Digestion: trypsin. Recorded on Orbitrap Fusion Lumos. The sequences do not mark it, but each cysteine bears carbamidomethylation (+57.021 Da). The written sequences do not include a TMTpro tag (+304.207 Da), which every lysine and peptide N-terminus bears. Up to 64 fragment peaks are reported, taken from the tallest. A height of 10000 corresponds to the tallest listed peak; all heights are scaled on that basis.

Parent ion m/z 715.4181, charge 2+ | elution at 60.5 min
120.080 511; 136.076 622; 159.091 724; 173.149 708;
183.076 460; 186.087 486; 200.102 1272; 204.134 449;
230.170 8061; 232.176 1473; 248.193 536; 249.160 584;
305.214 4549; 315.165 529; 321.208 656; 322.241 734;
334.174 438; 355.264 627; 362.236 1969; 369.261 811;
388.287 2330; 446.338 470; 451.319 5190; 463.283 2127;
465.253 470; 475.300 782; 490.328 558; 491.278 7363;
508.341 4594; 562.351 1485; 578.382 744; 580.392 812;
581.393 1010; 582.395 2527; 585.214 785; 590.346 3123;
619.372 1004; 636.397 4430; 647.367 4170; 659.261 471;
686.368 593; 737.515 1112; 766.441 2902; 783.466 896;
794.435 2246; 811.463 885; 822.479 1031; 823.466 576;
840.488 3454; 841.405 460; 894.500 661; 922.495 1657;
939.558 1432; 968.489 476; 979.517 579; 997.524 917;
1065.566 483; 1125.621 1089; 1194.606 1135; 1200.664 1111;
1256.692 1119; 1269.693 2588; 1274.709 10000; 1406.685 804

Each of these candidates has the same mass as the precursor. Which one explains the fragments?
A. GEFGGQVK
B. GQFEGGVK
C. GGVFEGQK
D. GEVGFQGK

D fits best. b and y ions with a match: 5 for A, 3 for B, 5 for C and 13 for D.

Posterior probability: 0.99
Explained peaks:
y_1: 451.319
y_2: 508.341
y_3: 636.397
y_4: 783.466
y_5: 840.488
y_6: 939.558
b_1: 362.236
b_2: 491.278
b_3: 590.346
b_4: 647.367
b_5: 794.435
b_6: 922.495
b_7: 979.517
y_2-18: 490.328
y_3-17: 619.372
y_4-17: 766.441
y_5-17: 823.466
a_2: 463.283
a_3: 562.351
a_6: 894.500
QG internal: 186.087
Imm-F: 120.080
cleaved tag: 305.214